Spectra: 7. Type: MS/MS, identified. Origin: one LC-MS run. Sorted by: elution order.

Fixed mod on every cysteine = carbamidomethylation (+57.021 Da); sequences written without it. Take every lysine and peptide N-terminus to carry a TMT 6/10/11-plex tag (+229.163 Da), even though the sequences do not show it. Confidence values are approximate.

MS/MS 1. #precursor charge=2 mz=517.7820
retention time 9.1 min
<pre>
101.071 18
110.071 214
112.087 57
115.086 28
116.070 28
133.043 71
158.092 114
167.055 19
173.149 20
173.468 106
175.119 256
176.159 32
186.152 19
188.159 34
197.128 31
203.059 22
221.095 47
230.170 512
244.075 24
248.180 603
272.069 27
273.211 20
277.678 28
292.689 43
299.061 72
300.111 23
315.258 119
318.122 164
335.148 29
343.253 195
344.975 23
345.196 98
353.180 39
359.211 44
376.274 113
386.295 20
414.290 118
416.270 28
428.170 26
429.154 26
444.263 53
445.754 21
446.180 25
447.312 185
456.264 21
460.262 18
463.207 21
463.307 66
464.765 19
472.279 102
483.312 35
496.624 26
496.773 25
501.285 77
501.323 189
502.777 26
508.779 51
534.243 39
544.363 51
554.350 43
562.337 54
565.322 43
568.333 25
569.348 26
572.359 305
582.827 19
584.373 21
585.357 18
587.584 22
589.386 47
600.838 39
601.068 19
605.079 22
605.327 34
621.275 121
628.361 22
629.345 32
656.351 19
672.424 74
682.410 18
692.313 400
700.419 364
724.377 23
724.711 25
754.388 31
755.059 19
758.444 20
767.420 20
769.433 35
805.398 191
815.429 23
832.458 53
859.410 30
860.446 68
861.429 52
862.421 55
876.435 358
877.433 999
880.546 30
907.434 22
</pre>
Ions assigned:
101.07: immonium Q
112.09: immonium R-17
133.04: immonium C(cam)
158.09: y1-17
175.12: y1
230.17: cleaved tag
315.26: a1
318.12: y2-17
335.15: y2
343.25: b1
386.30: a2
414.29: b2
446.18: y3-17
463.21: y3
483.31: b3-18
501.32: b3
508.78: parent-18^2+
534.24: y4
544.36: a4
554.35: b4-18
572.36: b4
621.28: y5
672.42: a5
682.41: b5-18
692.31: y6
700.42: b5
832.46: a6
860.45: b6
Proposed peptide: LASAQCR - 0.99
Formula: C39[13C]4H76N13[15N]O13S
Error: -4.5 ppm
Cleavages seen: 6 of 6
Species: Chaetomium thermophilum
Precursor neutral mass: 1033.549 Da
Order taken from the database: none

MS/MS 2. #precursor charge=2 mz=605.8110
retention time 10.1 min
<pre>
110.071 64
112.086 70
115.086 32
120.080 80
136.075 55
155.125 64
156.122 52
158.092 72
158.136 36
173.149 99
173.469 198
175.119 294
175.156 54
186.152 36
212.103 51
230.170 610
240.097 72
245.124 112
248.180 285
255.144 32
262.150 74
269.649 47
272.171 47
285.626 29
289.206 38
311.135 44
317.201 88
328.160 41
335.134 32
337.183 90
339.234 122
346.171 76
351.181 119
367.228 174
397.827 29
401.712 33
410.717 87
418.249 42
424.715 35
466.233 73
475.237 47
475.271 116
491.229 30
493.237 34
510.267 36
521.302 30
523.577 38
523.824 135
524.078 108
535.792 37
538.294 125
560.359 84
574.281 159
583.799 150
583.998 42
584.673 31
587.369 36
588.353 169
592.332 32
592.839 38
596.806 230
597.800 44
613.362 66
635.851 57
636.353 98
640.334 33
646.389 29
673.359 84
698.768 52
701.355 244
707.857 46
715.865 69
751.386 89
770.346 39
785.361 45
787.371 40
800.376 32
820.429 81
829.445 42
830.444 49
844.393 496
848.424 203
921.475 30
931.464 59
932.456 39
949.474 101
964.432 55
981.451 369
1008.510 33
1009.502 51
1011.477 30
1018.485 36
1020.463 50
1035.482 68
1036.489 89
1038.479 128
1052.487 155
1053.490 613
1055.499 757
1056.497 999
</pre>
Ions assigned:
110.07: immonium H
112.09: immonium R-17
120.08: immonium F
136.08: immonium Y
158.09: y1-17
175.12: y1
230.17: cleaved tag
245.12: y2-17
262.15: y2
328.16: y5-18^2+
335.13: int GNY
339.23: a1
346.17: y3-17
351.18: b4^2+
367.23: b1
424.72: b5^2+
466.23: b6-18^2+
475.24: b6^2+
493.24: y4-17
510.27: y4
538.29: b3
596.81: parent-18^2+
673.36: a4
701.36: b4
770.35: y6-17
787.37: y6
820.43: a5
844.39: y7
848.42: b5
921.48: a6
931.46: b6-18
949.47: b6
1018.49: b7-18
Proposed peptide: HGNYFTSR - 0.99
Formula: C51[13C]4H80N15[15N]O15
Error: -1.6 ppm
Cleavages seen: 7 of 7
Species: Chaetomium thermophilum
Precursor neutral mass: 1209.607 Da
Order taken from the database: none

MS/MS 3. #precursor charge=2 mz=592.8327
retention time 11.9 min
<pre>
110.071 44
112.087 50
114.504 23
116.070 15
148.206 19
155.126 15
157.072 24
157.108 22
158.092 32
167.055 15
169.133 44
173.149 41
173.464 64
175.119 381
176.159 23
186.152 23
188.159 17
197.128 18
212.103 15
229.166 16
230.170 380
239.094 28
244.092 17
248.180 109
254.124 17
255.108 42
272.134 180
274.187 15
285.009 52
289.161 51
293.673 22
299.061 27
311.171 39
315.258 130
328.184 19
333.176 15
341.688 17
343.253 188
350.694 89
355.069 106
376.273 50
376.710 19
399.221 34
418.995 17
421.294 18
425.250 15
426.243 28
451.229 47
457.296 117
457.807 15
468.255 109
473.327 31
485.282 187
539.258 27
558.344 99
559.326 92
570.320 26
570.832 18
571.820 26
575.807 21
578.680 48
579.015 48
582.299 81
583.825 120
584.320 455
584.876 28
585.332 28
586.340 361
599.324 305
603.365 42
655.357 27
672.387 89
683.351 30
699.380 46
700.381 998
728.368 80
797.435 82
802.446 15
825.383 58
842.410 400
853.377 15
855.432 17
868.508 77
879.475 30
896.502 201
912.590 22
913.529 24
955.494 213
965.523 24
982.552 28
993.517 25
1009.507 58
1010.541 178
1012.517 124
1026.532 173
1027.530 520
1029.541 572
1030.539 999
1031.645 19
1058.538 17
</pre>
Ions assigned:
112.09: immonium R-17
157.11: y1-18
158.09: y1-17
169.13: int PV-28
175.12: y1
197.13: int PV
212.10: int NP
230.17: cleaved tag
244.09: int NE
272.13: y2-17
289.16: y2
311.17: int NPV
315.26: a1
343.25: b1
457.30: b2
468.26: y4-17
485.28: y4
558.34: a3
582.30: y5-17
583.83: parent-18^2+
584.32: parent-17^2+
586.34: b3
599.32: y5
672.39: a4
683.35: b4-17
700.38: b4
728.37: y6
797.44: b5
825.38: y7-17
842.41: y7
868.51: a6
879.48: b6-17
896.50: b6
982.55: a7
993.52: b7-17
1010.54: b7
Proposed peptide: LNENPVNR - 0.99
Formula: C47[13C]4H86N15[15N]O16
Error: -0.3 ppm
Cleavages seen: 7 of 7
Species: Chaetomium thermophilum
Precursor neutral mass: 1183.651 Da
Order taken from the database: none

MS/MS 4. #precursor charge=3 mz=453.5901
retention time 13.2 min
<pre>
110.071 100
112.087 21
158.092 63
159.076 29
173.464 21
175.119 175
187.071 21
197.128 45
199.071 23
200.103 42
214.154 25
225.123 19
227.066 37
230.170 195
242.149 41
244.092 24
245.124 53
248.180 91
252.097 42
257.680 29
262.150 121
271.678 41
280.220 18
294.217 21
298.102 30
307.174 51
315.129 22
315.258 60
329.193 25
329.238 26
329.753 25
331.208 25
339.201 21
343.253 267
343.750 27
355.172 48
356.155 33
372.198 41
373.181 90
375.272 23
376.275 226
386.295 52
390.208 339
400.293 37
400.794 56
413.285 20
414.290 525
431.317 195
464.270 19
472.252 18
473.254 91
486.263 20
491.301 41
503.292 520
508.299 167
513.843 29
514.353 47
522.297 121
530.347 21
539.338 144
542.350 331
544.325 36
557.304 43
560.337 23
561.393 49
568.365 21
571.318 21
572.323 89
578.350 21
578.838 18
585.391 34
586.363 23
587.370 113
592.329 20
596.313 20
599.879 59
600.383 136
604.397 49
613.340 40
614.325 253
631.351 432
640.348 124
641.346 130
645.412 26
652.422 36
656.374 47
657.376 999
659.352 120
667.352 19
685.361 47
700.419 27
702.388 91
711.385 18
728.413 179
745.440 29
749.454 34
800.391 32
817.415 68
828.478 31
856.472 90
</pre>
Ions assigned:
112.09: immonium R-17
158.09: y1-17
159.08: int DA-28
175.12: y1
187.07: int DA
200.10: int AQ
214.15: int QI-28
230.17: cleaved tag
242.15: int QI
244.09: int QD
245.12: y2-17
262.15: y2
307.17: y5-18^2+
315.13: int AQD
315.26: a1
343.25: b1
372.20: y3-18
373.18: y3-17
386.30: a2
390.21: y3
414.29: b2
486.26: y4-17
503.29: y4
514.35: a3
542.35: b3
613.34: y5-18
614.33: y5-17
631.35: y5
640.35: b4-17
657.38: b4
685.36: y6-17
700.42: a5
702.39: y6
711.39: b5-17
728.41: b5
800.39: y7-17
817.42: y7
828.48: a6
856.47: b6
Proposed peptide: LAQDAQIQSR - 0.99
Formula: C54[13C]4H100N17[15N]O19
Error: -2.3 ppm
Cleavages seen: 9 of 9
Species: Chaetomium thermophilum
Precursor neutral mass: 1357.748 Da
Order taken from the database: none

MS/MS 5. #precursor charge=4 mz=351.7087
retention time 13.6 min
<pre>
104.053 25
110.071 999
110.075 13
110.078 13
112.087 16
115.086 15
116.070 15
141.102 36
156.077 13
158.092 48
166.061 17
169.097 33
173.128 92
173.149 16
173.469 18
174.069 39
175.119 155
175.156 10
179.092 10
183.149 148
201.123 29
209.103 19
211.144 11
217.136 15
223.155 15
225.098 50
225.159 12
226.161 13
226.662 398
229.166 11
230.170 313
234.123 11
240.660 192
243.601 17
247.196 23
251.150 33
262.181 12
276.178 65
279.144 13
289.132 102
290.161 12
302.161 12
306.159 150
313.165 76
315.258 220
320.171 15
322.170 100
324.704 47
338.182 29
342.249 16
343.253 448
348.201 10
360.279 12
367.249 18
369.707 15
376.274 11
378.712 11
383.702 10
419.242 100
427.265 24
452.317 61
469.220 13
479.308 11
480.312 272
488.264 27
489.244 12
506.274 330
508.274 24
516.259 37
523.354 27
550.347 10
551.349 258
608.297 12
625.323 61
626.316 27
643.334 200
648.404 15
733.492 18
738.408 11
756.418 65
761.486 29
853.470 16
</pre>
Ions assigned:
104.05: immonium M
110.07: immonium H
112.09: immonium R-17
141.10: int AP-28
158.09: y1-17
169.10: int AP
173.13: int SI-28
175.12: y1
183.15: int PI-28
201.12: int SI
209.10: int HA
211.14: int PI
223.16: int IH-28
225.10: int HS
230.17: cleaved tag
240.66: b2^2+
251.15: int IH
276.18: b3^2+
289.13: y2-17
306.16: y2
313.17: y5-18^2+
315.26: a1
320.17: int IHS-18
322.17: y5^2+
324.70: b4^2+
338.18: int IHS
343.25: b1
348.20: int PIH
369.71: y6-18^2+
378.71: y6^2+
419.24: y3
452.32: a2
469.22: int HSIM
480.31: b2
488.26: y4-18
489.24: y4-17
506.27: y4
523.35: a3
551.35: b3
625.32: y5-18
643.33: y5
648.40: b4
733.49: a5
738.41: y6-18
756.42: y6
761.49: b5
853.47: y7
Proposed peptide: LHAPIHSIMR - 0.99
Formula: C60[13C]4H107N18[15N]O14S
Error: -0.9 ppm
Cleavages seen: 9 of 9
Species: Chaetomium thermophilum
Precursor neutral mass: 1402.806 Da
Order taken from the database: none

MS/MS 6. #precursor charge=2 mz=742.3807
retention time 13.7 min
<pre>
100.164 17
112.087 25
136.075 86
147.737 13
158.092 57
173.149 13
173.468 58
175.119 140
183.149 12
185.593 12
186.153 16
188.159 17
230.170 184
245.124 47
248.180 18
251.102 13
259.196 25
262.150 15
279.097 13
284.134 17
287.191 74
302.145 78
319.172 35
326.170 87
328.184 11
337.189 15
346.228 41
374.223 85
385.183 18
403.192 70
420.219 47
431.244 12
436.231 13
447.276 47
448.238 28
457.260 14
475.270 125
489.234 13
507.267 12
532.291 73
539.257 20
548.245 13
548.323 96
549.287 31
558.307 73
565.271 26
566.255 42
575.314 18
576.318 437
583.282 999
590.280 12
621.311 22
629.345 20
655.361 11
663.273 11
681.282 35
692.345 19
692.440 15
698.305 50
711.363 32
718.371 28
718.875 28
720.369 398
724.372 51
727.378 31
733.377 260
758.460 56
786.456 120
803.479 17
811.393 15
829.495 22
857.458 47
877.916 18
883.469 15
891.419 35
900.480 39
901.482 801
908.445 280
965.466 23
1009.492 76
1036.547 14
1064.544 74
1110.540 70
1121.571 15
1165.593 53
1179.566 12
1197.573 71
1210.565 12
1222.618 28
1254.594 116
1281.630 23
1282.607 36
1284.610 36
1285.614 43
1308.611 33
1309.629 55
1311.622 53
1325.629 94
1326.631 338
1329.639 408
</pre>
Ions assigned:
112.09: immonium R-17
136.08: immonium Y
158.09: y1-17
175.12: y1
230.17: cleaved tag
245.12: y2-17
251.10: int DY-28
259.20: a1
262.15: y2
279.10: int DY
287.19: b1
302.15: y3-17
319.17: y3
326.17: int PID
346.23: a2
374.22: b2
403.19: y4-17
420.22: y4
447.28: a3
457.26: b3-18
475.27: b3
489.23: int PIDY
548.32: a4
558.31: b4-18
565.27: y5-18
566.26: y5-17
576.32: b4
583.28: y5
590.28: y11-18^2+
655.36: b5-18
681.28: y6-17
698.31: y6
733.38: parent-18^2+
758.46: a6
786.46: b6
811.39: y7
883.47: b7-18
891.42: y8-17
901.48: b7
908.45: y8
1009.49: y9
1036.55: a8
1064.54: b8
1110.54: y10
1165.59: b9
1179.57: y11-18
1197.57: y11
1222.62: b10
Proposed peptide: GSTTPIDYTGSR - 0.99
Formula: C60[13C]4H103N16[15N]O23
Error: -3.3 ppm
Cleavages seen: 11 of 11
Species: Chaetomium thermophilum
Precursor neutral mass: 1482.747 Da
Order taken from the database: none

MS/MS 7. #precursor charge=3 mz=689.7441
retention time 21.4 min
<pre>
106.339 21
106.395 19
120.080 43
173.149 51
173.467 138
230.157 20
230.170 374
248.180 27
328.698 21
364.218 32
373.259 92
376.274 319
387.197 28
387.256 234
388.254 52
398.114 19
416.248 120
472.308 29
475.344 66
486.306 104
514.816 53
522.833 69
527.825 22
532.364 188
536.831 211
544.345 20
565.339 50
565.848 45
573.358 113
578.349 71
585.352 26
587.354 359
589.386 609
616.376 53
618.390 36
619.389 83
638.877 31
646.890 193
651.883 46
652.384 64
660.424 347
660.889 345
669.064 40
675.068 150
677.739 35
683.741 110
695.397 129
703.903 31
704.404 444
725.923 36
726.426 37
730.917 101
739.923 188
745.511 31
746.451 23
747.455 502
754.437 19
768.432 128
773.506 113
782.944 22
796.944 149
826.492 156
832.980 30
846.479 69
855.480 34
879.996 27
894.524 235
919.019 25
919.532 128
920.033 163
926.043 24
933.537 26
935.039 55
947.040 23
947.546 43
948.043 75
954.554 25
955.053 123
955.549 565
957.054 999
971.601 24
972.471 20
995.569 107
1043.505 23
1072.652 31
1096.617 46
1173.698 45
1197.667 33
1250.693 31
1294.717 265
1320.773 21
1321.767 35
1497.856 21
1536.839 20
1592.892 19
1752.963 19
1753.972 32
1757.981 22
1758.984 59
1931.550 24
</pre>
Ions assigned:
120.08: immonium F
230.17: cleaved tag
376.27: y1
387.26: b2^2+
388.25: a1
416.25: b1
475.34: y2
486.31: b4^2+
527.83: b5-18^2+
532.36: y3
536.83: b5^2+
578.35: b6-18^2+
587.35: b6^2+
589.39: y4
651.88: b7-18^2+
652.38: b7-18^2+ isotope
660.42: y5
660.89: b7^2+
683.74: parent-18^3+
695.40: b8-18^2+
704.40: b8^2+
730.92: b9-18^2+
739.92: b9^2+
745.51: a2
747.46: y6
768.43: b10^2+
773.51: b2
796.94: b11^2+
826.49: y12^2+
846.48: b12^2+
894.52: y7
971.60: b4
995.57: y8
1072.65: b5
1096.62: y9
1173.70: b6
1197.67: y10
1294.72: y11
1320.77: b7
1592.89: b11
Proposed peptide: WKPTTTFSAGGVK - 0.99
Formula: C88[13C]12H158N19[15N]3O24
Error: -1.4 ppm
Cleavages seen: 12 of 12
Species: Chaetomium thermophilum
Precursor neutral mass: 2066.210 Da
Order taken from the database: none

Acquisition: The material is from Thermochaetoides thermophila. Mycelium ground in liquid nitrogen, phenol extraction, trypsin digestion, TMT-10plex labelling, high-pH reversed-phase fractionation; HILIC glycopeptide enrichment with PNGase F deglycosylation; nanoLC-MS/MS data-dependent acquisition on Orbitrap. The sample: strain: CGMCC 3.17990; material: mycelium; medium: CCM medium; time: 3 days growth; temperature: 30, 50 and 55 °C mixed in one TMT set; fraction: 18. The protein sample was treated with trypsin for digestion. Setup: Q Exactive Plus, HCD.